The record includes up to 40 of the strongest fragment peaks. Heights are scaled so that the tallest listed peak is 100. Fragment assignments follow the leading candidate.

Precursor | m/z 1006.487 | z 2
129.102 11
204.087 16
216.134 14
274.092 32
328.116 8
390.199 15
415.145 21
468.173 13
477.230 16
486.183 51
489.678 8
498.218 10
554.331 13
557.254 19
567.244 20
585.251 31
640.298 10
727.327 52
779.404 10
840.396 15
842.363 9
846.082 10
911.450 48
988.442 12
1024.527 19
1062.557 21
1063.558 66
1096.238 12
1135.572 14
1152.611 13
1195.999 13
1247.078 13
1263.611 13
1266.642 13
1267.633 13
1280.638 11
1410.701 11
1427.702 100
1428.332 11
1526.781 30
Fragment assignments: 390.199 is y3 +KEN, 477.230 is y4 +S, 640.298 is y5 +Y, 727.327 is y6 +S, 840.396 is y7 +L, 911.450 is y8 +A, 1024.527 is y9 +I, 1280.638 is y11 +QQ, 1427.702 is y12 +F, 1526.781 is y13 +V, 415.145 is b4, 486.183 is b5 +A, 585.251 is b6 +V, 988.442 is b9 +FQQ, 1135.572 is y10-NH3, 1263.611 is y11-NH3, 1410.701 is y12-NH3, 468.173 is b5-H2O, 567.244 is b6-H2O, 842.363 is b8-H2O, 1267.633 is b12-H2O, 557.254 is a6, 216.134 is int SK, 328.116 is int PDD, 498.218 is int PDDAV
Best candidate: SPDDAVFQQIALSYSKEN - confident
Modifications: none
Molecular formula: C88H134N22O32
Calculated mass: 2010.9535 Da
Share of listed intensity explained: 69%
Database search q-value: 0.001
Protein match: Carboxypeptidase D (CPD, O75976)
Position in protein: 694-711
Neutral mass: 2010.959 Da

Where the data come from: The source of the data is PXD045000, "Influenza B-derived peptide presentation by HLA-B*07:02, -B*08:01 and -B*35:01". organism=Homo sapiens. The peptides under study were measured in the absence of a protease digestion step. Recorded on Q Exactive.